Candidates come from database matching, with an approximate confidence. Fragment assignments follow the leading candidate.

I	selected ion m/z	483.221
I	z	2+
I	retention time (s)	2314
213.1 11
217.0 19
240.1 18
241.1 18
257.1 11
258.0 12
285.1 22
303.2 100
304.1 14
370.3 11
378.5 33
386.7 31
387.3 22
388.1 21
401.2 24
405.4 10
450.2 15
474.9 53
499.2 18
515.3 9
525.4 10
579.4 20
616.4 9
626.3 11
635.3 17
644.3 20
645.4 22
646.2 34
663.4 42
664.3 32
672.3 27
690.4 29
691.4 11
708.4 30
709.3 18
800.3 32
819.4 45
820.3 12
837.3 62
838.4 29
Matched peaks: [(303.2, "y2"), (837.3, "y6"), (663.4, "b5"), (800.3, "b6"), (708.4, "y5"), (690.4, "y5-H2O"), (838.4, "y6 iso1"), (285.1, "y2-H2O"), (387.3, "b3"), (645.4, "b5-H2O"), (579.4, "y4"), (240.1, "b2-H2O"), (499.2, "b4-NH3"), (450.2, "y3"), (258.0, "b2"), (691.4, "y5-H2O iso1"), (370.3, "b3-NH3")]
Ranked matches:
- KEEEFHF, probability 99%
Backbone bonds with an ion: 6 of 6; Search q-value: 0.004; Neutral mass: 964.427 Da; Order not shown by the fragments: none

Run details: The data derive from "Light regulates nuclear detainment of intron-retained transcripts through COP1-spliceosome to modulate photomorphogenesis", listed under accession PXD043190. The biological source of the sample is Arabidopsis thaliana. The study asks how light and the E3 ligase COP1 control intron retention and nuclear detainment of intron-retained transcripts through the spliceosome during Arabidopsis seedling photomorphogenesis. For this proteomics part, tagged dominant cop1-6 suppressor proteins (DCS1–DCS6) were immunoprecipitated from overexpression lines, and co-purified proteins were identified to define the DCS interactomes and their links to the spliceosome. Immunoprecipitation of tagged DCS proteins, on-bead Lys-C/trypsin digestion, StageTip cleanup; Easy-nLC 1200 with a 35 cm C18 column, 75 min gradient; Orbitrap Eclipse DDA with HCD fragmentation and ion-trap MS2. The digesting enzyme was trypsin. Peptide fragmentation: HCD. Fragments were measured at unit resolution, so match them within 0.5 m/z.